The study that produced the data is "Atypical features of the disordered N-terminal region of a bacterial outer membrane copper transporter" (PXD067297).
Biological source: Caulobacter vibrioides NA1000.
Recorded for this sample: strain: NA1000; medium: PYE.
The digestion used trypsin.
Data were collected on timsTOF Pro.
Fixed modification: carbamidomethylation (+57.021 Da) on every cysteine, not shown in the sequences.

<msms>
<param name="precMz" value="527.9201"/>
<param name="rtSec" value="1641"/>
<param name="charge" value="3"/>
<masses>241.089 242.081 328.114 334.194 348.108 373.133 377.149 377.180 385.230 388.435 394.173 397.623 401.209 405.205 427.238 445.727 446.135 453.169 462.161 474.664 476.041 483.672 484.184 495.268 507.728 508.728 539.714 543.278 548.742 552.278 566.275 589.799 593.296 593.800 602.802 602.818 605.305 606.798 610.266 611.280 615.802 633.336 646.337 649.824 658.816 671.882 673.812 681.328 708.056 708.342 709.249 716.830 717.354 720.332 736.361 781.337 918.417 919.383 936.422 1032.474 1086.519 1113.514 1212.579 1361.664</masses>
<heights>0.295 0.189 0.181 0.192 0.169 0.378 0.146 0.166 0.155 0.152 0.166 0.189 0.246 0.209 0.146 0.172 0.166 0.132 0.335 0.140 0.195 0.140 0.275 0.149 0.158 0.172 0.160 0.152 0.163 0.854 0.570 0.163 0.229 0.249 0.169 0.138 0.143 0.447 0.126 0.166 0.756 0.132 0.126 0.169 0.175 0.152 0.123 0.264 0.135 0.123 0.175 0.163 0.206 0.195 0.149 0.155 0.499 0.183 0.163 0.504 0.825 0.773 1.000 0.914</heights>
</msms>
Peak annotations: 605.305 y11++; 373.133 b3; 1032.474 b9; 566.275 b10++; 615.802 b11++; 1361.664 b12; 681.328 b12++; 453.169 b4-NH3; 781.337 b7-NH3; 507.728 b9-H2O++; 1113.514 b10-H2O; 1212.579 b11-H2O; 606.798 b11-H2O++; 708.342 b13-NH3++; 427.238 internal-PVVM
Ranked matches: {"QEDPKAEHPVVMAM": "30%", "anything else": "70%"}